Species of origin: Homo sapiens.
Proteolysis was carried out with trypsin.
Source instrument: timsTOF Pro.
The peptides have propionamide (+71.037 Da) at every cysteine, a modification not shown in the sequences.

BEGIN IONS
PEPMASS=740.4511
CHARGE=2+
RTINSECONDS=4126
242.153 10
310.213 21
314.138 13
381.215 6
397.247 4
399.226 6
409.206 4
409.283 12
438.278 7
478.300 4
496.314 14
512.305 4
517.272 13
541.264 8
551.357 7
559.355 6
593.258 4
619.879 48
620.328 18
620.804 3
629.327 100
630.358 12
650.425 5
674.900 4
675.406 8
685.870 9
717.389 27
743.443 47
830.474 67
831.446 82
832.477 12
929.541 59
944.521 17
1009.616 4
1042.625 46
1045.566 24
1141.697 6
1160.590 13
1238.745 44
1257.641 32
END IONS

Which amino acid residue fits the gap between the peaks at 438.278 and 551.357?
Gap 113.079: leucine or isoleucine (L/I), residue mass 113.084.

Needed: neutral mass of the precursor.
Applying (m/z − 1.00728) × 2 yields 1478.888 Da.

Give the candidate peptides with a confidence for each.
1) LQPVIVSPSGTILR [0.99]

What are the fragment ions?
{"559.355": "y5", "743.443": "y7", "830.474": "y8", "929.541": "y9", "1042.625": "y10", "1141.697": "y11", "1238.745": "y12", "619.879": "y12(2+)", "242.153": "b2", "438.278": "b4", "551.357": "b5", "650.425": "b6", "674.900": "y13-H2O(2+)", "310.213": "int. PVI", "397.247": "int. IVSP", "409.283": "int. PVIV", "496.314": "int. PVIVS"}

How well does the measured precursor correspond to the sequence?
Error +3.8 ppm vs. calculated m/z 740.4483.

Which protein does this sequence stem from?
Syntaxin-binding protein 5 (STXBP5, Q5T5C0), residues 840 to 853.